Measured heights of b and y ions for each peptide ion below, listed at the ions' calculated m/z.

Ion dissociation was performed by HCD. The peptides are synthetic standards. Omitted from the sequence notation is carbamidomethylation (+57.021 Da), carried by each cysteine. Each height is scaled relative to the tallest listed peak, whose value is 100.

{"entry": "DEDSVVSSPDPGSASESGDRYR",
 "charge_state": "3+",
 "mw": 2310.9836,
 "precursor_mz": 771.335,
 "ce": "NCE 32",
 "mz": [175.12, 245.08, 360.10, 447.14, 494.28, 546.20, 641.29, 747.33, 753.36, 790.85, 834.37, 883.90, 933.43, 976.95, 1281.58],
 "ab": [2, 13, 7, 7, 4, 3, 100, 9, 2, 7, 23, 23, 3, 2, 2],
 "ann": ["y1", "b2", "b3", "b4", "y3", "b5", "y12++", "y14++", "y6", "y15++", "y16++", "y17++", "y18++", "y19++", "y12"]}

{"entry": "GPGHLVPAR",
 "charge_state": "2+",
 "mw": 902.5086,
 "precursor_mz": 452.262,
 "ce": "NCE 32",
 "mz": [155.08, 175.12, 212.10, 246.16, 343.21, 346.71, 349.16, 375.22, 423.75, 442.28, 462.25, 555.36, 561.31, 692.42, 729.40, 749.44],
 "ab": [18, 30, 5, 2, 54, 65, 21, 14, 29, 70, 26, 100, 20, 16, 4, 39],
 "ann": ["b2", "y1", "b3", "y2", "y3", "y6++", "b4", "y7++", "y8++", "y4", "b5", "y5", "b6", "y6", "b8", "y7"]}

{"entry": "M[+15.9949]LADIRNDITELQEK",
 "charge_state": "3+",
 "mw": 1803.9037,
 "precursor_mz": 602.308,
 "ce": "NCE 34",
 "mz": [147.11, 259.15, 261.13, 276.16, 332.16, 404.21, 447.19, 473.23, 517.30, 623.33, 646.34, 679.87, 737.38, 747.39, 772.90, 829.44, 860.47, 945.45],
 "ab": [35, 3, 32, 24, 13, 13, 6, 7, 23, 10, 12, 100, 28, 32, 71, 19, 11, 5],
 "ann": ["y1", "y4++", "b2", "y2", "b3", "y3", "b4", "b8++", "y4", "y10++", "y5", "y11++", "y12++", "y6", "y13++", "y14++", "y7", "b8"]}

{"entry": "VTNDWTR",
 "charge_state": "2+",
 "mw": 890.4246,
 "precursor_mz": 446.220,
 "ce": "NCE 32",
 "mz": [175.12, 201.12, 276.17, 396.69, 462.25, 577.27, 691.32, 792.36],
 "ab": [15, 20, 13, 2, 48, 30, 100, 83],
 "ann": ["y1", "b2", "y2", "y6++", "y3", "y4", "y5", "y6"]}

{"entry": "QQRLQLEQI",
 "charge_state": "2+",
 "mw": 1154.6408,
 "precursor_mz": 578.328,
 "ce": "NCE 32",
 "mz": [132.10, 257.12, 260.16, 327.69, 384.23, 413.23, 448.75, 502.29, 512.78, 526.31, 654.37, 767.45, 896.49, 899.53, 1024.55, 1027.59],
 "ab": [17, 3, 20, 10, 7, 9, 10, 2, 9, 14, 40, 37, 100, 7, 17, 4],
 "ann": ["y1", "b2", "y2", "b5++", "b6++", "b3", "b7++", "y4", "b8++", "b4", "b5", "b6", "b7", "y7", "b8", "y8"]}

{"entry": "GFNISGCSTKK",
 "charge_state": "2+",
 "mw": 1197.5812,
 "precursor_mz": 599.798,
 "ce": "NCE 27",
 "mz": [147.11, 205.10, 275.21, 319.14, 376.26, 384.19, 432.22, 440.73, 463.29, 497.75, 519.26, 571.29, 576.28, 623.32, 680.34, 736.31, 767.37, 880.46, 994.50, 1052.48],
 "ab": [5, 13, 2, 42, 2, 1, 10, 4, 3, 36, 5, 6, 1, 3, 27, 1, 100, 25, 20, 2],
 "ann": ["y1", "b2", "y2", "b3", "y3", "y7++", "b4", "y8++", "y4", "y9++", "b5", "y10++", "b6", "y5", "y6", "b7", "y7", "y8", "y9", "b10"]}

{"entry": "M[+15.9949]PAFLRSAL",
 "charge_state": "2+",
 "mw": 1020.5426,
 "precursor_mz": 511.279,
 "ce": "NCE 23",
 "mz": [132.10, 203.14, 245.10, 316.13, 389.23, 437.76, 445.73, 446.27, 559.36, 706.42, 777.46, 819.42, 874.51, 890.46],
 "ab": [100, 22, 41, 27, 11, 18, 67, 21, 37, 53, 61, 15, 33, 53],
 "ann": ["y1", "y2", "b2", "b3", "y7++", "y8++", "b8++", "y4", "y5", "y6", "y7", "b7", "y8", "b8"]}